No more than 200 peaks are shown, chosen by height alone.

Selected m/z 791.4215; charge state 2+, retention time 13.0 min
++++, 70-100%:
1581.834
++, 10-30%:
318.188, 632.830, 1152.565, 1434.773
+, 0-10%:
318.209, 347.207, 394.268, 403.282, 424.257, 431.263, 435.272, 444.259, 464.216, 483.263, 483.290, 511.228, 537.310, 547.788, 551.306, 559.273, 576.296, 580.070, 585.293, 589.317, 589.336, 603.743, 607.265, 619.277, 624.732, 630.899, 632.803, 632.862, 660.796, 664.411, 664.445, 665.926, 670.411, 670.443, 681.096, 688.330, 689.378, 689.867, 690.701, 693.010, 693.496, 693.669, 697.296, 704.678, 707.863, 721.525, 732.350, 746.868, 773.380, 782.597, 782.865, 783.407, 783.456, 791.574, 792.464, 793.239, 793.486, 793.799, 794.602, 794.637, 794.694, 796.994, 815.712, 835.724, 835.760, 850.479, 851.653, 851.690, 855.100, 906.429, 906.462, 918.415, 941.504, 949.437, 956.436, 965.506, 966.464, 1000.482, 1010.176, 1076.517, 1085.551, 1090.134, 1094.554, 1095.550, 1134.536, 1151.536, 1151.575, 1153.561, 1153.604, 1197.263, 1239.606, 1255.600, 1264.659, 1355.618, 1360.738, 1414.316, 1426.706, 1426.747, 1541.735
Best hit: FGLLGEDGEKTFLR
P(correct): 99%
PTMs: none | Calculated monoisotopic mass: 1580.8199 Da | Share of listed intensity explained: 61% | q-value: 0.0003 | Observed mass: 1580.828 Da
Peak annotations:
* 318.188 = b(3)
* 431.263 = b(4)
* 435.272 = y(3)
* 483.263 = y(8)++
* 547.788 = y(9)++
* 576.296 = y(10)++
* 632.830 = y(11)++
* 664.411 = y(5)
* 689.378 = y(12)++
* 732.350 = b(7)
* 850.479 = y(7)
* 918.415 = b(9)
* 965.506 = y(8)
* 1076.517 = y(9)-H2O
* 1094.554 = y(9)
* 1095.550 = y(9) M+1
* 1134.536 = y(10)-NH3
* 1151.575 = y(10)
* 1264.659 = y(11)
* 1360.738 = y(12)-NH3
* 1434.773 = y(13)
* 1581.834 = p

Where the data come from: The enzyme used for digestion was trypsin.